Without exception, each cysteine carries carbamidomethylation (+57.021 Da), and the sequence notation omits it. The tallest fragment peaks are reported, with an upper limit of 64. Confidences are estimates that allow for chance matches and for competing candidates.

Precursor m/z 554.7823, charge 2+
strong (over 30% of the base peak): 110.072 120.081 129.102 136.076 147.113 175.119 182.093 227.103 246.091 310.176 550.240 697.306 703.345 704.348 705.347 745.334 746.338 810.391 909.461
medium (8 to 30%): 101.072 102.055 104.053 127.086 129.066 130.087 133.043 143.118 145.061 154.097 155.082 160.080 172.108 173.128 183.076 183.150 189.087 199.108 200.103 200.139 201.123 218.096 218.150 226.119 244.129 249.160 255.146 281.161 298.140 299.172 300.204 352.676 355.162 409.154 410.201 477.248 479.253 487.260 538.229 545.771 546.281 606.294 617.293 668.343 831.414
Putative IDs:
1. QAVIFCNTR, probability 0.99
Matched intensity: 32%; Backbone bonds with an ion: 5 of 8; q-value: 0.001; From protein: RNA helicase (DPMN_140832, A0A9D4G8B3); Residues: 277-285; Order taken from the database: Q1-A2, C6-T8
Fragment assignments: 101.072 a1, 120.081 immonium F, 133.043 immonium C(cam), 172.108 a2, 175.119 y1, 182.093 b2-H2O, 183.076 b2-NH3, 200.103 b2, 281.161 b3-H2O, 299.172 b3, 545.771 precursor-H2O(2+), 550.240 y4, 697.306 y5, 810.391 y6, 909.461 y7

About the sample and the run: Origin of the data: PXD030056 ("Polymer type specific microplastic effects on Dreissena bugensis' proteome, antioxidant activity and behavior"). Origin (species): Dreissena rostriformis bugensis. Sample details: material: digestive gland. Peptides were generated by digestion with trypsin. The measurements were made on Q Exactive HF-X.